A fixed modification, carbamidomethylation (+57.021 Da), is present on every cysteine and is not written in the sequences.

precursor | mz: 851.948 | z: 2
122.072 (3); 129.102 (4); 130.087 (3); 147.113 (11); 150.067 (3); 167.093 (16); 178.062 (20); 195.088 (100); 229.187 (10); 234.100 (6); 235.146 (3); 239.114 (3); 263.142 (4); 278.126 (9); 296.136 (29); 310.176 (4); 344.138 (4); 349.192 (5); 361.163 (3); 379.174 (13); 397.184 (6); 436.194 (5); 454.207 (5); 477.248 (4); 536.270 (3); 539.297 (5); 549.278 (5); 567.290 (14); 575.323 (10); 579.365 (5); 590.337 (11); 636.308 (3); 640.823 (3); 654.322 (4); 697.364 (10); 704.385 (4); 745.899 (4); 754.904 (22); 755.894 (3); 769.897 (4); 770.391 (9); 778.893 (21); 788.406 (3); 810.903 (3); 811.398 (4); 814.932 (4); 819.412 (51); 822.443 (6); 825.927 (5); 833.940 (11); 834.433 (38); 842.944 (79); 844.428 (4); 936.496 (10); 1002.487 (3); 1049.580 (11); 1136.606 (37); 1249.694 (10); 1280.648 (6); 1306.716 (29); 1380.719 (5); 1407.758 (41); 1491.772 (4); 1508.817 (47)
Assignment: GHTTGLSLNNERLYK
Confidence in the match: 99%
Calculated mass: 1701.8798 Da | Matched intensity: 74% | Bond coverage: 12 of 14 | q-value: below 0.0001 | Protein: Microsomal triglyceride transfer protein large subunit (Mttp, O08601) | Observed mass: 1701.881 Da | Residues whose order the peaks leave open: G1-H2, N10-E11
Peak assignments:
y1-H2O	129.102
y1-NH3	130.087
y1	147.113
a2	167.093
b2	195.088
internal HT	239.114
b3-H2O	278.126
b3	296.136
y2	310.176
b4-H2O	379.174
b4	397.184
b5-H2O	436.194
b5	454.207
a6	539.297
b6-H2O	549.278
b6	567.290
y4	579.365
b7-H2O	636.308
b12++	640.823
b7	654.322
b13++	697.364
y12++	704.385
y13-H2O++	745.899
y13++	754.904
b14-H2O++	769.897
b14-NH3++	770.391
b14++	778.893
y14-NH3++	814.932
y6	822.443
parent-H2O++	842.944
y7	936.496
y8	1049.580
y9	1136.606
y10	1249.694
b12	1280.648
y11	1306.716
y12	1407.758
y13-NH3	1491.772
y13	1508.817

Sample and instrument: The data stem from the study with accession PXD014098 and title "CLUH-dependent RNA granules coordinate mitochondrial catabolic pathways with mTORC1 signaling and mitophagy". The biological source of the sample is Mus musculus. Sample conditions: material: primary hepatocytes; genotype: liver-specific Cluh knockout. The digestion used trypsin. Instrument used: Q Exactive. Fragmentation used: HCD.